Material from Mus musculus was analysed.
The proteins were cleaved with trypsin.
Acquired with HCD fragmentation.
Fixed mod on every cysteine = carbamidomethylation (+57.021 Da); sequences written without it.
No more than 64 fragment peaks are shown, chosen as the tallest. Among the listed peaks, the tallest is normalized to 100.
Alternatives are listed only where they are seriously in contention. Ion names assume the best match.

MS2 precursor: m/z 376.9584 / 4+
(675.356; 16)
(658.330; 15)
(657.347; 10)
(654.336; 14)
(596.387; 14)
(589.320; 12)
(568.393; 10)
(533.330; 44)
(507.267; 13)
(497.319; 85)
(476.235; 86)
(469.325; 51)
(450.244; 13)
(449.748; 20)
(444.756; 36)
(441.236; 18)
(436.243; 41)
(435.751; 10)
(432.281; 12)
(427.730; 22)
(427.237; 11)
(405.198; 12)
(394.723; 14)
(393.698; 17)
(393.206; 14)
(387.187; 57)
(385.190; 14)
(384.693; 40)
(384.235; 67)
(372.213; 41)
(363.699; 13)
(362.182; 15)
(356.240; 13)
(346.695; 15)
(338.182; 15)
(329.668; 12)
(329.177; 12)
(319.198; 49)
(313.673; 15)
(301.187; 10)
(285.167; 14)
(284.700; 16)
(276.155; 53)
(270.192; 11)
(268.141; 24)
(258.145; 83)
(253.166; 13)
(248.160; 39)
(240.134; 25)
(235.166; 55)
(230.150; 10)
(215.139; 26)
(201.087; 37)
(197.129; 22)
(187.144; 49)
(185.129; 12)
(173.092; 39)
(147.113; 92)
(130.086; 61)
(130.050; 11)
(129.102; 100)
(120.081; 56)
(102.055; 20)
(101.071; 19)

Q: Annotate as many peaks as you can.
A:
ion	m/z
a1	101.071
E immonium	102.055
F immonium	120.081
y1-H2O	129.102
y1-NH3	130.086
y1	147.113
y2-H2O	258.145
b2-NH3	268.141
y2	276.155
b2	285.167
b5-H2O++	329.177
b5-NH3++	329.668
b5++	338.182
y3-H2O	387.187
b6-H2O++	393.206
b6-NH3++	393.698
y3	405.198
b7-H2O++	449.748
b7-NH3++	450.244
y4	476.235
y5	589.320
b5-H2O	657.347
b5-NH3	658.330
b5	675.356

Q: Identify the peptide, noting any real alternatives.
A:
- QRKFDQLLAEEK | 99%
Probably mixed in: IRNLVTIATK, 3+, precursor 376.91. Ions: y2 248.160, b2 270.192, y3 319.198, b3 384.235, y4 432.281, b4 497.319, y5 533.330, b5 596.387